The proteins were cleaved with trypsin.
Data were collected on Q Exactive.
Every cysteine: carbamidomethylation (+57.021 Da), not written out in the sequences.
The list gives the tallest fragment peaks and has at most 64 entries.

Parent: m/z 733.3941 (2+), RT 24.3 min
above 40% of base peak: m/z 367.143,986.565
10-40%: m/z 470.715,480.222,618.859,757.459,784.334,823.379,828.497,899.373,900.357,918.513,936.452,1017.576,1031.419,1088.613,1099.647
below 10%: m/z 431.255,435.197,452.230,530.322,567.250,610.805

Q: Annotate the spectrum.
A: 986.565 -> y11, 1099.647 -> y12, 480.222 -> b4, 757.459 -> y8, 936.452 -> b10, 618.859 -> y13^2+, 823.379 -> b9, 828.497 -> y9, 567.250 -> b5, 610.805 -> b13^2+, 452.230 -> a4

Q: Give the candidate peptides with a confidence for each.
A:
* DNHISAAGGIVNAVK, probability 99%

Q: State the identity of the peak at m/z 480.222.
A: m/z 480.222, ion b4, the first 4 residues (DNHI), charge 1+.

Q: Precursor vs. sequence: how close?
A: The error is +3.5 ppm, given a calculated m/z of 733.3915.